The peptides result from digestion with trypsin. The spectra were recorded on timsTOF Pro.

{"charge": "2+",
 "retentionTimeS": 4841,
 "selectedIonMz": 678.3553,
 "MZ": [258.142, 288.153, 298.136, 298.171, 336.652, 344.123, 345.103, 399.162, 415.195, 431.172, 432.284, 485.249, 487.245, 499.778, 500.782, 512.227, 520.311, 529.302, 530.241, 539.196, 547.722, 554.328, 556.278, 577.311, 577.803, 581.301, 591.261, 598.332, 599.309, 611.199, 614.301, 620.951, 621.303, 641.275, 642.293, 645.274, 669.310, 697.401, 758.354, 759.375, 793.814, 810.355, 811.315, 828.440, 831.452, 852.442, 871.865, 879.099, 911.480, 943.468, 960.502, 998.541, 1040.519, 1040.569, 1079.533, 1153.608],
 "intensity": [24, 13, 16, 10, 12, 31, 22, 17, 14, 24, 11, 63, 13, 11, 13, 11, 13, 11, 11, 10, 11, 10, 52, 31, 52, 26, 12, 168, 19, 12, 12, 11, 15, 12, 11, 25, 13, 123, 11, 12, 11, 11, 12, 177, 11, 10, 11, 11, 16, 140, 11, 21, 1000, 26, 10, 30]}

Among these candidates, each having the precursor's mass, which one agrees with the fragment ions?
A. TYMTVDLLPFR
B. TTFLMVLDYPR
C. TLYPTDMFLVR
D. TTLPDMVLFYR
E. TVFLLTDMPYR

The answer is D, TTLPDMVLFYR.

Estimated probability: 0.99
Fragment annotation: 1040.52 -> y8 | 828.44 -> y6 | 598.33 -> y4 | 943.47 -> y7 | 697.40 -> y5 | 485.25 -> y3 | 556.28 -> int. PDMVL | 577.31 -> y9++ | 1153.61 -> y9 | 581.30 -> y4-NH3